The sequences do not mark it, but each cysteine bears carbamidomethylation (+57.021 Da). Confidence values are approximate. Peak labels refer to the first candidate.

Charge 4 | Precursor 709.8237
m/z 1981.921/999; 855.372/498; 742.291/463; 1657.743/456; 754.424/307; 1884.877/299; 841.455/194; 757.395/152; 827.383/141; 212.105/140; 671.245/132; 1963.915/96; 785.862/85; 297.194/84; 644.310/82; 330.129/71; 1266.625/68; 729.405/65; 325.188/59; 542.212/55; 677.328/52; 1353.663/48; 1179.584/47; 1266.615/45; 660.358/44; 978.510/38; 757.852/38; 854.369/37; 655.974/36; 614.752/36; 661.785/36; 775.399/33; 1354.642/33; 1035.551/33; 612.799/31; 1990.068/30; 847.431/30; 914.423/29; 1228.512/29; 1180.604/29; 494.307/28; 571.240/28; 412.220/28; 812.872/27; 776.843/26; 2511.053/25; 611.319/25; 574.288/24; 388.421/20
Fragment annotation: 494.307 y4; 754.424 y6; 841.455 y7; 978.510 y8; 1035.551 y9; 1179.584 y11; 1266.615 y12; 1353.663 y13; 677.328 y13^2; 785.862 y15^2; 1657.743 y16; 914.423 y18^2; 1884.877 y19; 1981.921 y20; 330.129 b2; 542.212 b4; 671.245 b5; 742.291 b6; 855.372 b7; 412.220 y7-18^2; 1963.915 y20-18; 644.310 b6-98; 757.395 b7-98; 776.843 b15-18^2; 827.383 a7; 212.105 internal PGG; 325.188 internal LPGG; 574.288 internal PYALE
Matches: {"R(+6)S(ph)PDEALPGGLSGCSSGSGHSPYALER(+6)": "99%"}
Modified residues: a heavy SILAC label on R1, phosphorylation on S2 and a heavy SILAC label on R27 | Monoisotopic mass: 2835.2686 Da | Precursor mass error: -1.0 ppm | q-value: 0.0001 | Species: Homo sapiens | Precursor neutral mass: 2835.266 Da

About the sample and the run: The sample was taken from Homo sapiens. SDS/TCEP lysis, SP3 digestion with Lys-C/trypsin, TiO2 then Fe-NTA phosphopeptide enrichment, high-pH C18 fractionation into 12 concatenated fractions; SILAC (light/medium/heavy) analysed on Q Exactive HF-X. Protease used: trypsin. Mass spectrometer used: Q Exactive HF-X. Note that fragments of known charge are reported as if singly charged.